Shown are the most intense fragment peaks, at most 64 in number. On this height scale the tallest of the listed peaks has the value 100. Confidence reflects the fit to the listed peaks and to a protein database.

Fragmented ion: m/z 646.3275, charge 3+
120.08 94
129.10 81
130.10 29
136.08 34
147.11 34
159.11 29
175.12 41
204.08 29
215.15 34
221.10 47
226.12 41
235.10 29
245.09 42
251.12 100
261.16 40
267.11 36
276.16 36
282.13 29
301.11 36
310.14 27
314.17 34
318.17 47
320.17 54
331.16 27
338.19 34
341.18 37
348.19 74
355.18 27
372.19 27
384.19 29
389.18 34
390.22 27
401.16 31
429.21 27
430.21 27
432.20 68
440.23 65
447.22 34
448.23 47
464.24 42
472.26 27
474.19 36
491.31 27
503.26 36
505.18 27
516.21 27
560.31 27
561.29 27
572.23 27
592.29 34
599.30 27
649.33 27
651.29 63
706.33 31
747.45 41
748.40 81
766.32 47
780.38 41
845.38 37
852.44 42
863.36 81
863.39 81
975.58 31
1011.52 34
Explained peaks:
  120.08 immonium F
  129.10 y1-H2O
  147.11 y1
  215.15 a2
  226.12 b2-NH3
  331.16 y3-NH3
  348.19 y3
  390.22 b3
  432.20 y8++
  651.29 y6
  748.40 b7
  766.32 y7
  863.36 y8
Top candidate: NKFSGTILNVPDTSDNSK
Probability correct: 90%
Modified residues: none
Elemental formula: C82H133N23O31
Monoisotopic mass: 1935.9538 Da
Error: +3.6 ppm
Matched intensity: 29%
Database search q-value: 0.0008

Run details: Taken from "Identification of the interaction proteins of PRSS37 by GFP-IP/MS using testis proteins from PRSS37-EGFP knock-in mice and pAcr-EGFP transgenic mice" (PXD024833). The sample is from Mus musculus. Testis lysates immunoprecipitated with anti-GFP mAb magnetic beads; SDS elution, TCA precipitation, reduction/alkylation, trypsin digestion; nanoLC C18 90 min gradient on TripleTOF 5600, IDA mode. Experimental condition: material: testis; genotype: PRSS37-EGFP knock-in heterozygous; extract: anti-GFP immunoprecipitation. The enzyme used for digestion was trypsin. Spectra were acquired on TripleTOF 5600.